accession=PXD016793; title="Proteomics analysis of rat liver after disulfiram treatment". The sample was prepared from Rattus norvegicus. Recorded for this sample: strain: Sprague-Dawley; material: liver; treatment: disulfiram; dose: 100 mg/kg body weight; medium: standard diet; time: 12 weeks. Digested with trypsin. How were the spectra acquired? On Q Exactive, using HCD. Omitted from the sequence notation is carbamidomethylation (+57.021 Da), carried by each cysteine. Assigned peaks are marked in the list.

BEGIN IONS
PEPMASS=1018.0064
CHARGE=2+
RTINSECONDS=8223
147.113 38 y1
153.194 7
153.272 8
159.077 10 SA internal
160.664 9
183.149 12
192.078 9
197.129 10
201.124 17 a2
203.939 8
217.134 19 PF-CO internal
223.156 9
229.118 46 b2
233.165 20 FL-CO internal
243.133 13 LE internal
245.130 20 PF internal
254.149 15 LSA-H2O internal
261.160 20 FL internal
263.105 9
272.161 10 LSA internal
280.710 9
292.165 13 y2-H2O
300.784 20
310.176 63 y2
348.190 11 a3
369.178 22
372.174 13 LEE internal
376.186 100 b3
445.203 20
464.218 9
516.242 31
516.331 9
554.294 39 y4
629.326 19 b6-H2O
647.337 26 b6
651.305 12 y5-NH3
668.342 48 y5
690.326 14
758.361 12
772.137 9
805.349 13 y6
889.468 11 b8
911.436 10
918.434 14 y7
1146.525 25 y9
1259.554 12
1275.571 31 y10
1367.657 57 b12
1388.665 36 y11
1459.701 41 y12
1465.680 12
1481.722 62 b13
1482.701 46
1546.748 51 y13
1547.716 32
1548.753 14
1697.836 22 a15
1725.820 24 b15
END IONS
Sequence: LDFLSALEEVIDNPFYK with a sodium ion in place of a proton (+21.982 Da) (unlocalised)
Estimated confidence: high, 90%
Other possibilities: none close
Precursor neutral mass: 2033.998 Da